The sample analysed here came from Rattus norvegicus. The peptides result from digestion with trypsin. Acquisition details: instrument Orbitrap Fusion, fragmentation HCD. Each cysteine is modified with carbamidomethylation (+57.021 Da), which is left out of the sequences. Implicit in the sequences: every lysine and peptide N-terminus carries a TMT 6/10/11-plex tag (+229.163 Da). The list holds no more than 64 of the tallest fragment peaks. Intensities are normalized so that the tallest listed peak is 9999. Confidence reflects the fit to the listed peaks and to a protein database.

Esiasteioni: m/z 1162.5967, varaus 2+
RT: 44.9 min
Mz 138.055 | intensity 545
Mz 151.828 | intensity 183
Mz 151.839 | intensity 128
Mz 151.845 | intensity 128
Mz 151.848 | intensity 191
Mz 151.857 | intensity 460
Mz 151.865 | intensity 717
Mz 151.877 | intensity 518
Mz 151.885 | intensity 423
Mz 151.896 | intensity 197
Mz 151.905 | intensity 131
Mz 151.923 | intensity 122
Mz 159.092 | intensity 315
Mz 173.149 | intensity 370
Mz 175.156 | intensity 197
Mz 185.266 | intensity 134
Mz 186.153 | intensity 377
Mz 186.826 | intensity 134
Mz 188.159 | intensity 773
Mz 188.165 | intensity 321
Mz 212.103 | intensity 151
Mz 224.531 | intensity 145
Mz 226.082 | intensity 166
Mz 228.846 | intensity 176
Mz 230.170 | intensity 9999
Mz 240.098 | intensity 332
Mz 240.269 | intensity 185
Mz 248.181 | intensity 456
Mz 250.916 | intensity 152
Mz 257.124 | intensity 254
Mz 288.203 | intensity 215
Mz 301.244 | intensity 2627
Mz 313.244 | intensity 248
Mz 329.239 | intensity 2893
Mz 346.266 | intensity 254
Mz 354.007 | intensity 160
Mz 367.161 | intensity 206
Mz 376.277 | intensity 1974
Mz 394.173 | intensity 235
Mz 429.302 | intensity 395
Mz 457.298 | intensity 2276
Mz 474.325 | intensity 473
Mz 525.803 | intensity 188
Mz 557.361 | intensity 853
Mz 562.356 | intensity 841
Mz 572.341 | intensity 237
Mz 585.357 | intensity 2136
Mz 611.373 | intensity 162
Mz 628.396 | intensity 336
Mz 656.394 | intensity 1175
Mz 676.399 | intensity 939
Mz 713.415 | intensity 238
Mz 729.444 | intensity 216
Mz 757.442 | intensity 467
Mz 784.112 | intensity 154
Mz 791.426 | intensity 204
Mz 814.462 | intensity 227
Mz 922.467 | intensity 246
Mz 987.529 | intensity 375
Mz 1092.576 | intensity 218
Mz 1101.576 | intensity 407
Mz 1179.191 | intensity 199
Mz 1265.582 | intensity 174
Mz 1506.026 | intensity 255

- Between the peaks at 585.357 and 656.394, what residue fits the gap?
  The step is 71.037; alanine (A) has residue mass 71.037 and matches it.

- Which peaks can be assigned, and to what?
  imm(W): 159.092
intact tag: 230.170
internal-QQ: 257.124
a1+: 301.244
b1+: 329.239
y1+: 376.277
a2+: 429.302
b2+: 457.298
a3+: 557.361
y2+: 562.356
b3+: 585.357
a4+: 628.396
b4+: 656.394
y3+: 676.399
a5+: 729.444
b5+: 757.442
y4+: 791.426
y5+: 922.467
b7+: 987.529
y7+: 1092.576
b8+: 1101.576

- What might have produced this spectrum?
  VQQATTENMGLMDNWK, very high

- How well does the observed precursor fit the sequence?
  By calculation the m/z is 1162.5926, which means an error of +3.5 ppm.

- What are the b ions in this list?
  b1, b2, b3, b4, b5, b7 and b8.

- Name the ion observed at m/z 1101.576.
  Ion b8+ is the peak at m/z 1101.576: the first 8 residues (VQQATTEN), charge 1+.

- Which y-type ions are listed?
  y1, y2, y3, y4, y5 and y7.